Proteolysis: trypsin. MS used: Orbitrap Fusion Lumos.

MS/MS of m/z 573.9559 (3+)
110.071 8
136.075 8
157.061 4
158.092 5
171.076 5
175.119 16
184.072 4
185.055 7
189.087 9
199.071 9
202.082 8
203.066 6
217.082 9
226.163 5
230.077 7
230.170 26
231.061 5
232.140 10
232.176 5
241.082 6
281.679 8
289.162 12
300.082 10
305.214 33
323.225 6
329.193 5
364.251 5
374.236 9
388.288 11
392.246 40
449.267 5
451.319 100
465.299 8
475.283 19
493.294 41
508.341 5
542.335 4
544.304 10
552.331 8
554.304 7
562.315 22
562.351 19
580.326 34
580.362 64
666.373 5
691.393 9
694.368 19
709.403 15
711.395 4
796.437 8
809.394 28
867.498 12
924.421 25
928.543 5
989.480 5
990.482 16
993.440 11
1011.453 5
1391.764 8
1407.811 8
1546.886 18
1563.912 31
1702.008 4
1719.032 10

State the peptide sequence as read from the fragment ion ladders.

Taking the precursor at m/z 573.9559 with its charge of 3+, we get a neutral mass of 1718.846 Da.

y ladder, read from the C-terminal end, beginning with water plus a proton (19.018):
y1 451.319: +432.301 = K(+304.21)
y2 580.362: +129.043 = E
y3 709.403: +129.041 = E
y4 796.437: +87.034 = S
Final y -> MH+: 923.42 = an unassigned stretch

The b series is read from the N-terminus and starts from a proton (1.007):
b1 392.246: +391.239 = S with the terminal +304.21
b2 493.294: +101.048 = T
b3 580.326: +87.032 = S
b4 694.368: +114.042 = N
b5 809.394: +115.026 = D
b6 924.421: +115.027 = D
b7 1011.453: +87.032 = S
Step from the last b ion to MH+ less water: 690.39 = an unassigned stretch

(tmtpro)-STSNDDSEEK(tmtpro) matches; calculated mass 1718.846 Da.

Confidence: almost certain, 99%
Peak identities: y_1 451.319, y_1++ 226.163, y_2 580.362, y_3 709.403, y_4 796.437, b_1 392.246, b_2 493.294, b_3 580.326, b_4 694.368, b_5 809.394, b_6 924.421, b_7 1011.453, y_2-H2O 562.351, y_2-H2O++ 281.679, y_3-H2O 691.393, b_2-H2O 475.283, b_3-H2O 562.315, b_7-H2O 993.440, a_1 364.251, a_2 465.299, a_3 552.331, a_4 666.373, int TS-H2O 171.076, int SN-H2O 184.072, int DS-H2O 185.055, int TS 189.087, int SE-H2O 199.071, int SN 202.082, int DS 203.066, int SE 217.082, int ND 230.077, int DD 231.061, whole tag 305.214